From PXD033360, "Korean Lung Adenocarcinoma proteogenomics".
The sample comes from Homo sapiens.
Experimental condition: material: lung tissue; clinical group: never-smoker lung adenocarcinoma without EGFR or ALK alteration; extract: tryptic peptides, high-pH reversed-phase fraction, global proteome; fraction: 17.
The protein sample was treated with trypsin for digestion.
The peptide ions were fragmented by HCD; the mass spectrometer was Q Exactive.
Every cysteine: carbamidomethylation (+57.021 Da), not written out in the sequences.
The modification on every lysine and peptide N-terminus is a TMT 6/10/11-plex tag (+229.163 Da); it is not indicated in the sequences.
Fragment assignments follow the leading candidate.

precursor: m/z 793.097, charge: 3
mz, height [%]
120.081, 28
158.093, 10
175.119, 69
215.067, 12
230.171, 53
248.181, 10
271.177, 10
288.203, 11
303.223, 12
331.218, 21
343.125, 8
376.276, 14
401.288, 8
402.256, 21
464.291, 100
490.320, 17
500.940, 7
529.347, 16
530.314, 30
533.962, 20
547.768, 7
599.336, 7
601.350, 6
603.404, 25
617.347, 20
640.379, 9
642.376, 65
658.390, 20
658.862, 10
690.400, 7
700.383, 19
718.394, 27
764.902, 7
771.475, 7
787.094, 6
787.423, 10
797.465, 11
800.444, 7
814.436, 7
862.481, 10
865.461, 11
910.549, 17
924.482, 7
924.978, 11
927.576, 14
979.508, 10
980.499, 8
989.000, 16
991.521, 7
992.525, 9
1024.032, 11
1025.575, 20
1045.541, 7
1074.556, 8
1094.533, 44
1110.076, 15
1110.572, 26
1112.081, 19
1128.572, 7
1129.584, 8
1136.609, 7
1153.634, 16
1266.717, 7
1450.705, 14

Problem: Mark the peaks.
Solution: 120.081 imm(F), 158.093 y1-NH3, 175.119 y1, 230.171 intact tag, 271.177 y2-NH3, 288.203 y2, 303.223 a1, 331.218 b1, 401.288 y3, 402.256 b2, 464.291 y7++, 529.347 y4, 530.314 b3, 599.336 b4-H2O, 617.347 b4, 640.379 y5-H2O, 642.376 y10++, 658.390 y5, 690.400 a5, 700.383 b5-H2O, 718.394 b5, 787.094 p-H2O+++, 787.423 p-NH3+++, 797.465 y6-NH3, 865.461 b6, 910.549 y7-NH3, 924.482 y15++, 924.978 b14++, 927.576 y7, 979.508 b7, 989.000 b15++, 1024.032 y17++, 1025.575 y8-NH3, 1045.541 b16++, 1094.533 b8, 1153.634 y9-NH3, 1266.717 y10-NH3, 1450.705 b11

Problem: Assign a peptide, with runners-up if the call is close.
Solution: TAQSTFNDLQDLREQILR
How sure: 99%

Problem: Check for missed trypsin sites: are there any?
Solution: Missed cleavage count: 1; located after R13.

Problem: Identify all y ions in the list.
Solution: y1, y2, y3, y4, y5, y7, y10, y15 and y17.